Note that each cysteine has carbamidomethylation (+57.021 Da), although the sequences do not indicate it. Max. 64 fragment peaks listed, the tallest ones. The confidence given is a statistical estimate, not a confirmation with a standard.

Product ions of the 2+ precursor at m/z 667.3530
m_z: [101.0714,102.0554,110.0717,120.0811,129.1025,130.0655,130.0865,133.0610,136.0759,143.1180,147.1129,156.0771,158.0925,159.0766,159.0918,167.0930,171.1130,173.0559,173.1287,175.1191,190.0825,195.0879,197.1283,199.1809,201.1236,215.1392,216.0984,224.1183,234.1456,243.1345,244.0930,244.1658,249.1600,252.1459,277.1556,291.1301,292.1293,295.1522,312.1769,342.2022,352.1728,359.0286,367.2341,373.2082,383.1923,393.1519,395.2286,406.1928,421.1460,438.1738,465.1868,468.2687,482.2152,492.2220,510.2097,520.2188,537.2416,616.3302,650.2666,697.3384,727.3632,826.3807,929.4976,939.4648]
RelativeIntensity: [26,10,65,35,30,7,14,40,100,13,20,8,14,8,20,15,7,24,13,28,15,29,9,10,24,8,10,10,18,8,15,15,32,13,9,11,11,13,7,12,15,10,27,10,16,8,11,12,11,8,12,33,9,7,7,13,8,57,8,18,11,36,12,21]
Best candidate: LYQALEPLGDSK
ID confidence: 0.99
Modified residues: none | Elemental formula: C60H96N14O20 | Intensity explained: 32% | Cleavages seen: 6 of 11 | From protein: Putative formate dehydrogenase SAV2309 (SAV2309, Q931G2) | Order taken from the database: L1-Y2, A4-E6, P7-L8, G9-D10
Peak annotations:
* 101.0714 = imm Q
* 102.0554 = imm E
* 129.1025 = y1-H2O
* 130.0865 = y1-NH3
* 136.0759 = imm Y
* 147.1129 = y1
* 234.1456 = y2
* 249.1600 = a2
* 277.1556 = b2
* 383.1923 = int. PLGD
* 406.1928 = y4
* 616.3302 = y6
* 727.3632 = y7-H2O
* 929.4976 = y9

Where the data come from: The sample under study is from Staphylococcus aureus. Peptides were produced with trypsin as the protease. MS used: Q Exactive HF.